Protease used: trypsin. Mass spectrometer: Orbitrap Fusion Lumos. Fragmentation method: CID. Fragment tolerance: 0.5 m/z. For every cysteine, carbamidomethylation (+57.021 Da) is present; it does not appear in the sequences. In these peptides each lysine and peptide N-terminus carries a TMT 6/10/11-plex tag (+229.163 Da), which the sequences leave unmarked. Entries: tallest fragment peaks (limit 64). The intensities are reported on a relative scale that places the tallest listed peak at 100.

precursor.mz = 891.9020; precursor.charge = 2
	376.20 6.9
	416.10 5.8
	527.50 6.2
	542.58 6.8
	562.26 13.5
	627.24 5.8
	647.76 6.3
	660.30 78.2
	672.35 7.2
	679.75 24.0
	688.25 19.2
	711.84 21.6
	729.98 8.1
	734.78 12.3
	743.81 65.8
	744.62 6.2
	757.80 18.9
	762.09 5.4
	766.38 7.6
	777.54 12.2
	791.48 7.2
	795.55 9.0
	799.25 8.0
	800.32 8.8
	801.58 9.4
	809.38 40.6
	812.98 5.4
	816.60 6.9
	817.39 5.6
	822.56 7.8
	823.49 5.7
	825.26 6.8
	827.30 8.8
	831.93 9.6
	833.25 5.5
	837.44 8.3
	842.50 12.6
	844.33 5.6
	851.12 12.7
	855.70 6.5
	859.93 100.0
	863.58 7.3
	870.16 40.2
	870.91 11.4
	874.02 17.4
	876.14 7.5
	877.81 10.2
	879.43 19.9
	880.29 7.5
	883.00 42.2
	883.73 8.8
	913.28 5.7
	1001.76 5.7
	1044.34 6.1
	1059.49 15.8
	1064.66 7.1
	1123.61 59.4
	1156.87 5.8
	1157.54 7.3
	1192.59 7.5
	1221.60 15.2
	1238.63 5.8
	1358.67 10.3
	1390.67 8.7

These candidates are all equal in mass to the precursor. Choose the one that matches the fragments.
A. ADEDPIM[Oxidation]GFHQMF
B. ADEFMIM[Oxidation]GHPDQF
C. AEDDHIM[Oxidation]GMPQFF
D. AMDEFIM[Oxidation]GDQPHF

Option A, ADEDPIM[Oxidation]GFHQMF. Ion matches (b and y): 14 for A, 5 for B, 5 for C and 2 for D.

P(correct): 99%
Annotated peaks:
- b2, 416.10
- y4, 562.26
- b4, 660.30
- b11^2+, 743.81
- y6, 766.38
- b12^2+, 809.38
- a6, 842.50
- precursor-18^2+, 883.00
- precursor-17^2+, 883.73
- y7, 913.28
- y9, 1123.61
- b9, 1221.60
- y10, 1238.63
- b10, 1358.67